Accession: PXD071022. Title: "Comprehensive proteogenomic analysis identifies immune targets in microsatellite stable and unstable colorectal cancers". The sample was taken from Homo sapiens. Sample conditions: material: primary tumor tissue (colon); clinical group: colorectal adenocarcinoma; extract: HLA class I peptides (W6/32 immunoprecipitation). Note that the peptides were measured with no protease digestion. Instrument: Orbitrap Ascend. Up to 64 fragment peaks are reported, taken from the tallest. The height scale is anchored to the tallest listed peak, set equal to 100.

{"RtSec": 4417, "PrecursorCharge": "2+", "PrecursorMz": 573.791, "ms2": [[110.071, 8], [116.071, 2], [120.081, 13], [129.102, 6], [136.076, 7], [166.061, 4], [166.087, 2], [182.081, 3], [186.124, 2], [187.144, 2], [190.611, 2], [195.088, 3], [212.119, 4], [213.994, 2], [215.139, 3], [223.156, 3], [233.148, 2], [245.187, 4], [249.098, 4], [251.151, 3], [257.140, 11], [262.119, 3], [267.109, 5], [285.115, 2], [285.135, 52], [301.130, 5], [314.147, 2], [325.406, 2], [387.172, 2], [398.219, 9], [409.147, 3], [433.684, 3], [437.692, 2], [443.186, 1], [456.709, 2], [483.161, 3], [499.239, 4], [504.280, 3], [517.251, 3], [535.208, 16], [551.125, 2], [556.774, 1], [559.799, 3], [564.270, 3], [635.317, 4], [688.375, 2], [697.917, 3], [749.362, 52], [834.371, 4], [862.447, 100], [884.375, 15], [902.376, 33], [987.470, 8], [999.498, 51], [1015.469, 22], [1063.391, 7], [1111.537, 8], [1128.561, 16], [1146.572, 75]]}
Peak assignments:
233.148: y2 +TL
504.280: y4 +RD
635.317: y5 +M
749.362: y6 +N
862.447: y7 +I
999.498: y8 +H
285.135: b2 +FH
398.219: b3 +I
1015.469: b8
215.139: y2-H2O
499.239: b8-H2O++
257.140: a2
1146.572: parent
223.156: int. HI-CO
251.151: int. HI
110.071: imm(H)
120.081: imm(F)
Leading candidate: FHINMRDTL - 99%
PTMs: none | Bonds covered: 7 of 8 | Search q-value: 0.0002 | From protein: Intermembrane lipid transfer protein VPS13D (VPS13D, Q5THJ4) | Measured neutral mass: 1145.567 Da | Residues the ladder does not order: R6-D7